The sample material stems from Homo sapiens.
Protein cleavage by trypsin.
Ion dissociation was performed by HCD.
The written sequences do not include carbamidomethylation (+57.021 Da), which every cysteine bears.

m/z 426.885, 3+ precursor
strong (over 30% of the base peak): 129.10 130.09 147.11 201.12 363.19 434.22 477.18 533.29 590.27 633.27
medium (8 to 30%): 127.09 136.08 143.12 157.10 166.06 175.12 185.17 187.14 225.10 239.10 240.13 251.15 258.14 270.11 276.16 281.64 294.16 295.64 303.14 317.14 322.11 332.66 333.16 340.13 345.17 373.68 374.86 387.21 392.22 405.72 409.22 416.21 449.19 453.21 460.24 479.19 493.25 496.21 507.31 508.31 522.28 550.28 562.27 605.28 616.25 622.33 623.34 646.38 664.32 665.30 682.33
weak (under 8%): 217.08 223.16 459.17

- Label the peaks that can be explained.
  147.11 y1 +K, 276.16 y2 +E, 363.19 y3 +S, 434.22 y4 +A, 533.29 y5 +V, 646.38 y6 +L, 392.22 y7^2+ +H, 493.25 y9^2+ +SD, 374.86 y10^3+ +H, 157.10 b1 +[+43.0058]-I, 294.16 b2 +H, 496.21 b4 +SD, 633.27 b5 +H, 317.14 b5^2+, 373.68 b6^2+ +L, 130.09 y1-NH3, 258.14 y2-H2O, 345.17 y3-H2O, 416.21 y4-H2O, 129.10 a1, 605.28 a5, 217.08 int. SE, 223.16 int. HL-CO, 225.10 int. HS, 251.15 int. HL, 322.11 int. HSD-H2O, 340.13 int. HSD, 453.21 int. SDHL, 477.18 int. HSDH

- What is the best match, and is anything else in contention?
  [+43.0058]-IHSDHLVASEK
Confidence: 0.99